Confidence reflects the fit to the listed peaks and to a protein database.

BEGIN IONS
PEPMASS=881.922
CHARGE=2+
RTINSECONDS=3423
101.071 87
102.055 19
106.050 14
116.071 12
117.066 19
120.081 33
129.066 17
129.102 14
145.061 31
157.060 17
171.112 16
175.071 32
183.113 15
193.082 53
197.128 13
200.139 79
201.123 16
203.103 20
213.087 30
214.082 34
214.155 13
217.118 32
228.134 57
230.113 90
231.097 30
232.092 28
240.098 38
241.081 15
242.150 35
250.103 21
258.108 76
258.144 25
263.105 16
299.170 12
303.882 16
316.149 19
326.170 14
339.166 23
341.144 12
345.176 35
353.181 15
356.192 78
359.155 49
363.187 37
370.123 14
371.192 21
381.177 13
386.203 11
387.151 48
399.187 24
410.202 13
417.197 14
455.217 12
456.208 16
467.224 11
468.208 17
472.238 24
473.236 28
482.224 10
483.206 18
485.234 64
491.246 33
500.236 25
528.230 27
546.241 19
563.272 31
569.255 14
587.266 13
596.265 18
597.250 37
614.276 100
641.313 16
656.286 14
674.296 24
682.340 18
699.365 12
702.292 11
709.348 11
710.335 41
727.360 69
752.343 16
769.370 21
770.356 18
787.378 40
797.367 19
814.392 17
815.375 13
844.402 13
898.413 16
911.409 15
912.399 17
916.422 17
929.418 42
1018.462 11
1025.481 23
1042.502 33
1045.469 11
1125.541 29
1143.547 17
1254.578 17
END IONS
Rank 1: NLQEEISDLTEQLGSS - 99%
Elemental formula: C72H119N19O32 | Monoisotopic mass: 1761.8269 Da | Matched intensity: 73% | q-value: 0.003 | Taxon: Homo sapiens | Precursor neutral mass: 1761.829 Da | Cleavage: one end was not made by the enzyme | Order taken from the database: N1-L2
Peaks accounted for: 101.07 (immonium Q) | 102.06 (immonium E) | 106.05 (y(1)) | 117.07 (internal-GS-CO) | 145.06 (internal-GS) | 171.11 (internal-LG) | 175.07 (y(2)-H2O) | 183.11 (internal-IS-H2O) | 193.08 (y(2)) | 200.14 (a(2)) | 201.12 (internal-IS) | 203.10 (internal-TE-CO) | 213.09 (internal-TE-H2O) | 214.16 (internal-LQ-CO) | 228.13 (b(2)) | 230.11 (internal-QE-CO) | 231.10 (internal-TE) | 232.09 (y(3)-H2O) | 240.10 (internal-QE-H2O) | 242.15 (internal-LQ) | 250.10 (y(3)) | 258.11 (internal-QE) | 258.14 (internal-LGS) | 299.17 (internal-QLG) | 316.15 (internal-ISD) | 339.17 (b(3)-NH3) | 341.14 (internal-TEQ-H2O) | 345.18 (y(4)-H2O) | 353.18 (internal-LQE-H2O) | 356.19 (b(3)) | 359.16 (internal-TEQ) | 363.19 (y(4)) | 371.19 (internal-LQE) | 386.20 (internal-QLGS) | 387.15 (internal-QEE) | 417.20 (internal-SDLT) | 467.22 (b(4)-H2O) | 468.21 (b(4)-NH3) | 472.24 (internal-LTEQ) | 473.24 (y(5)-H2O) | 485.23 (b(4)) | 491.25 (y(5)) | 500.24 (internal-LQEE) | 596.27 (b(5)-H2O) | 597.25 (b(5)-NH3) | 614.28 (b(5)) | 699.37 (a(6)) | 709.35 (b(6)-H2O) | 710.34 (b(6)-NH3) | 727.36 (b(6)) | 797.37 (b(7)-NH3) | 814.39 (b(7)) | 911.41 (b(8)-H2O) | 912.40 (b(8)-NH3) | 929.42 (b(8)) | 1018.46 (y(10)-H2O) | 1025.48 (b(9)-NH3) | 1042.50 (b(9)) | 1125.54 (b(10)-H2O) | 1143.55 (b(10)) | 1254.58 (b(11)-H2O)

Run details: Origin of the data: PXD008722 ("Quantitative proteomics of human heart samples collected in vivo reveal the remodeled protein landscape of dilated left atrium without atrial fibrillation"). Sample from Homo sapiens. Sample conditions: material: right atrium biopsy; clinical group: mitral valve regurgitation; fraction: 9. The peptides result from digestion with trypsin. The peptide ions were fragmented by HCD; the mass spectrometer was Q Exactive.